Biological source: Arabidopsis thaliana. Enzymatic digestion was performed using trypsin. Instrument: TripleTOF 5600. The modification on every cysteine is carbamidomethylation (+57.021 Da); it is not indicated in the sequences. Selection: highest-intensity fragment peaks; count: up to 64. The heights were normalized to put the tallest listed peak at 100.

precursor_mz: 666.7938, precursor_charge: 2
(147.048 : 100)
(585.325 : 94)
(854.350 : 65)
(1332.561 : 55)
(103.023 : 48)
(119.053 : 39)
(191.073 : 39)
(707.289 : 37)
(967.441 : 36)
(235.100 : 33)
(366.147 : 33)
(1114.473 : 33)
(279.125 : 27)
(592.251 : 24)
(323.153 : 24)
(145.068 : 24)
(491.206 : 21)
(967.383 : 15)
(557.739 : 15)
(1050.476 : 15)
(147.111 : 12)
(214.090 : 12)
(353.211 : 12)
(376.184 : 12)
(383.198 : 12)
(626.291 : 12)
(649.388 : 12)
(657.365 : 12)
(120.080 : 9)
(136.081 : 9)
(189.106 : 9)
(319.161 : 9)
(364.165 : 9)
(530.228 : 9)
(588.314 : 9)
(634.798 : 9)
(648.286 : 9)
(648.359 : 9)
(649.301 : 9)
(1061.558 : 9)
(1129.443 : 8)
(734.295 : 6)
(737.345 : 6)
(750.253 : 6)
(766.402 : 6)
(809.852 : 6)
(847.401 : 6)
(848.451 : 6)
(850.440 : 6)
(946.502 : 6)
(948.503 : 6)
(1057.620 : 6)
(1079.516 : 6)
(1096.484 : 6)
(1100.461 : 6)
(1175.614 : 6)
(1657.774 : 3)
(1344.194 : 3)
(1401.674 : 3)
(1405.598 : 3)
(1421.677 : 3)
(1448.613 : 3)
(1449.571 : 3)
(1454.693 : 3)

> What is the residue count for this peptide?
12 residues long.

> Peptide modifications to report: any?
Yes, the peptide is modified: oxidation on M3.

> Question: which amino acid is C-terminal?
Lysine, K.

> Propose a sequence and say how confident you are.
AFM[Oxidation]LFDTDGDGK - very strong, 99%

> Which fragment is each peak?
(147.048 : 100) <unassigned>
(585.325 : 94) <unassigned>
(854.350 : 65) <y8>
(1332.561 : 55) <unassigned>
(103.023 : 48) <unassigned>
(119.053 : 39) <unassigned>
(191.073 : 39) <unassigned>
(707.289 : 37) <y7>
(967.441 : 36) <y9>
(235.100 : 33) <unassigned>
(366.147 : 33) <b3>
(1114.473 : 33) <y10>
(279.125 : 27) <unassigned>
(592.251 : 24) <y6>
(323.153 : 24) <unassigned>
(145.068 : 24) <unassigned>
(491.206 : 21) <y5>
(967.383 : 15) <unassigned>
(557.739 : 15) <y10^2>
(1050.476 : 15) <y10-CH4SO>
(147.111 : 12) <y1>
(214.090 : 12) <unassigned>
(353.211 : 12) <unassigned>
(376.184 : 12) <y4>
(383.198 : 12) <unassigned>
(626.291 : 12) <b5>
(649.388 : 12) <unassigned>
(657.365 : 12) <unassigned>
(120.080 : 9) <immonium F>
(136.081 : 9) <unassigned>
(189.106 : 9) <unassigned>
(319.161 : 9) <y3>
(364.165 : 9) <unassigned>
(530.228 : 9) <unassigned>
(588.314 : 9) <unassigned>
(634.798 : 9) <unassigned>
(648.286 : 9) <unassigned>
(648.359 : 9) <unassigned>
(649.301 : 9) <unassigned>
(1061.558 : 9) <unassigned>
(1129.443 : 8) <b10>
(734.295 : 6) <unassigned>
(737.345 : 6) <unassigned>
(750.253 : 6) <unassigned>
(766.402 : 6) <unassigned>
(809.852 : 6) <unassigned>
(847.401 : 6) <unassigned>
(848.451 : 6) <unassigned>
(850.440 : 6) <unassigned>
(946.502 : 6) <unassigned>
(948.503 : 6) <unassigned>
(1057.620 : 6) <unassigned>
(1079.516 : 6) <unassigned>
(1096.484 : 6) <unassigned>
(1100.461 : 6) <unassigned>
(1175.614 : 6) <unassigned>
(1657.774 : 3) <unassigned>
(1344.194 : 3) <unassigned>
(1401.674 : 3) <unassigned>
(1405.598 : 3) <unassigned>
(1421.677 : 3) <unassigned>
(1448.613 : 3) <unassigned>
(1449.571 : 3) <unassigned>
(1454.693 : 3) <unassigned>

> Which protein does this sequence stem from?
Probable calcium-binding protein CML13 (CML13, Q94AZ4), residues 17 to 28 (not unique: other genes encoding it, 3).

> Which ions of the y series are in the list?
y1, y3, y4, y5, y6, y7, y8, y9 and y10.